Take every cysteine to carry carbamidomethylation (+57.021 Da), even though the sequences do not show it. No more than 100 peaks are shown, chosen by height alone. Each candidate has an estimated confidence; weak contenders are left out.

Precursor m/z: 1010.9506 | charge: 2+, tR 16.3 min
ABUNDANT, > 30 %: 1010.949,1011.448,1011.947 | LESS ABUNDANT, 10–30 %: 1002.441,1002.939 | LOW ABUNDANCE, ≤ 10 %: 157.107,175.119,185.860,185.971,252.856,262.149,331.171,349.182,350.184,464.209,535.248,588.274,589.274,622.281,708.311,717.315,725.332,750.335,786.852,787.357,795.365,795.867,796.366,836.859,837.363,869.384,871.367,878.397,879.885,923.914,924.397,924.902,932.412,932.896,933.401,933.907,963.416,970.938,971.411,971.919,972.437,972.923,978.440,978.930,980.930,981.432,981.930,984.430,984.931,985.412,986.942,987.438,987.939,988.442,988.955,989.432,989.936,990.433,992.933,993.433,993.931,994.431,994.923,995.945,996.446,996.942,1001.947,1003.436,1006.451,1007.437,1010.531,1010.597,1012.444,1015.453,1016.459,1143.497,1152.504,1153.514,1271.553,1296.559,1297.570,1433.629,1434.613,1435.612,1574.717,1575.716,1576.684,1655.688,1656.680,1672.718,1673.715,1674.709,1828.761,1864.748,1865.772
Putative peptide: SSAGERHGSHHQQSADSSR
Probability correct: 99%
Modifications: none
Chemical formula: C77H121N33O32
Monoisotopic mass: 2019.8855 Da
Intensity explained: 92%
Cleavages seen: 14 of 18
From protein: Filaggrin (FLG, P20930)
Order taken from the database: A3-E5, G8-S9
Identified fragments: 175.119 = y1; 262.149 = y2; 349.182 = y3; 464.209 = y4; 535.248 = y5; 622.281 = y6; 750.335 = y7; 878.397 = y8; 1015.453 = y9; 1152.504 = y10; 1296.559 = y12; 1433.629 = y13; 717.315 = y13(2+); 795.365 = y14(2+); 923.914 = y17(2+); 588.274 = b6; 725.332 = b7; 869.384 = b9; 1006.451 = b10; 1143.497 = b11; 1271.553 = b12; 1672.718 = b16; 836.859 = b16(2+); 157.107 = y1-H2O; 331.171 = y3-H2O; 786.852 = y14-NH3(2+); 879.885 = y16-NH3(2+); 708.311 = b7-NH3; 989.432 = b10-NH3; 1655.688 = b16-NH3; 871.367 = b17-H2O(2+); 1828.761 = b18-H2O; 1001.947 = prec-H2O(2+); 1002.441 = prec-NH3(2+); 1010.949 = prec(2+); 350.184 = y3 isotope; 589.274 = b6 isotope; 787.357 = y14-NH3(2+) isotope; 795.867 = y14(2+) isotope; 796.366 = y14(2+) 2nd isotope; 837.363 = b16(2+) isotope; 1002.939 = prec-NH3(2+) isotope; 1003.436 = prec-NH3(2+) 2nd isotope; 1011.448 = prec(2+) isotope; 1011.947 = prec(2+) 2nd isotope; 1012.444 = prec(2+) 3rd isotope; 1016.459 = y9 isotope; 1153.514 = y10 isotope; 1297.570 = y12 isotope; 1656.680 = b16-NH3 isotope; 1673.715 = b16 isotope; 1674.709 = b16 2nd isotope

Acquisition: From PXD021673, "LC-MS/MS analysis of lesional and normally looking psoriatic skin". Taxon: Homo sapiens. Recorded for this sample: material: healthy skin; clinical group: healthy volunteer. The sample was digested using trypsin. Instrument = Q Exactive; fragmentation = HCD.